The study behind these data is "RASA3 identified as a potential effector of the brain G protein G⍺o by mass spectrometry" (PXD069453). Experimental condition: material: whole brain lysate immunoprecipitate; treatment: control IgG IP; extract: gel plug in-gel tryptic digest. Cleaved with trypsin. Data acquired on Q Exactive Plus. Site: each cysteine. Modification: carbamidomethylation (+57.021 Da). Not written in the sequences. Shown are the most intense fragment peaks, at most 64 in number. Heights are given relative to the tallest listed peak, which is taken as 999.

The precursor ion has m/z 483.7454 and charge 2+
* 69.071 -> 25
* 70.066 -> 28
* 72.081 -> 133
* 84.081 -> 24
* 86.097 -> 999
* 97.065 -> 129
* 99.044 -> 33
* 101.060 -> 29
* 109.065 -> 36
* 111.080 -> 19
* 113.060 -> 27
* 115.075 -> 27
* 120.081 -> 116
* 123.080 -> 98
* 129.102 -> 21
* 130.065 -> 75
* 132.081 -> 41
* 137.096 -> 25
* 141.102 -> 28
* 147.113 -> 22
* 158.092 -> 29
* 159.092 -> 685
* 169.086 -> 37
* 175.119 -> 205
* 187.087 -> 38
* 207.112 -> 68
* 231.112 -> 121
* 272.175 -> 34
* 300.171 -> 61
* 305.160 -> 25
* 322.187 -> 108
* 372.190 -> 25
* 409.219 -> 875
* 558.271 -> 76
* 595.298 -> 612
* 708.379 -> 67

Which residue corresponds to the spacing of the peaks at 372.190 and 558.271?
It works out to 186.081, which fits tryptophan (W) (residue mass 186.079).

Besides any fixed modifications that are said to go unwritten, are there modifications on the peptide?
Yes - cyclisation to pyroglutamate on the N-terminus.

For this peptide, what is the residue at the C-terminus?
Arginine, i.e. R.

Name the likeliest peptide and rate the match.
1. (-17.03)-QFLWSFR	0.99

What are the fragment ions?
175.119 = y1+ | 322.187 = y2+ | 409.219 = y3+ | 595.298 = y4+ | 708.379 = y5+ | 372.190 = b3+ | 558.271 = b4+ | 158.092 = y1-NH3+ | 305.160 = y2-NH3+ | 231.112 = a2+ | 272.175 = int(LW-CO) | 300.171 = int(LW) | 86.097 = imm(L/I) | 120.081 = imm(F) | 159.092 = imm(W)

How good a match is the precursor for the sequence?
Theory gives m/z 483.7452; the error is then +0.3 ppm.